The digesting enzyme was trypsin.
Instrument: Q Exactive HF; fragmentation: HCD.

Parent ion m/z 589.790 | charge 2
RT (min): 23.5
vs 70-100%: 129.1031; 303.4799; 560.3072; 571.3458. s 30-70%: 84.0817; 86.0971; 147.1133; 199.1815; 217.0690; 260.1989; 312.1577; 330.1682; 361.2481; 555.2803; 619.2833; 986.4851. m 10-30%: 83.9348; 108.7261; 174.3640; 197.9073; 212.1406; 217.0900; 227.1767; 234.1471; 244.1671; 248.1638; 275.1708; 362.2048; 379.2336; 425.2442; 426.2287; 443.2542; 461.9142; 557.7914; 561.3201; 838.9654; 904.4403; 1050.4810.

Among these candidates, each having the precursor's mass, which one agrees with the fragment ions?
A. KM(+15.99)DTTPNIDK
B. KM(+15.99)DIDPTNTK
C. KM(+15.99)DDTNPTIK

It is B, KM(+15.99)DIDPTNTK. Tally of matched b and y ions: 2 for A, 6 for B and 4 for C.

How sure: 99%
Matched peaks: 147.1133 (y1 +K), 248.1638 (y2 +T), 362.2048 (y3 +N), 560.3072 (y5 +PT), 1050.4810 (y9), 619.2833 (b5), 129.1031 (y1-H2O), 986.4851 (y9-CH4SO), 212.1406 (b2-CH4SO), 555.2803 (b5-CH4SO), 557.7914 (prec-CH4SO++), 84.0817 (immonium K-NH3), 86.0971 (immonium L/I)